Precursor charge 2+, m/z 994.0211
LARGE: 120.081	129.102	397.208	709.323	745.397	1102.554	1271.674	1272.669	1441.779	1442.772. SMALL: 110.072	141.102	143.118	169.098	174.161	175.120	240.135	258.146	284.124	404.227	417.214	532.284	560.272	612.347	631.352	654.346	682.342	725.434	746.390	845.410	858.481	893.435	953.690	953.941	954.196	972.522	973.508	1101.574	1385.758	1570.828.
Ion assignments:
120.081 → imm(F)
141.102 → a2
169.098 → b2
175.120 → y1
404.227 → y3
417.214 → b4
532.284 → y4
631.352 → y5
745.397 → y6
858.481 → y7
973.508 → y8
1102.554 → y9
1272.669 → y11
1442.772 → y13
1570.828 → y14
Candidates, best first:
1. APFTQGLGLEN(+0.98)INVQTQR [probable, 95%]
Modifications: deamidation on N11
Molecular formula: C86H139N25O29
Mass error: +5.3 ppm
Matched intensity: 40%
Cleavages seen: 12 of 17

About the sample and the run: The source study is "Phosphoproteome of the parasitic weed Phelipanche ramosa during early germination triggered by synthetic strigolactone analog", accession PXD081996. Sample details: organism: Phelipanche ramosa; material: seeds. The proteins had been digested by trypsin. Acquisition details: instrument Orbitrap Exploris 240, fragmentation HCD.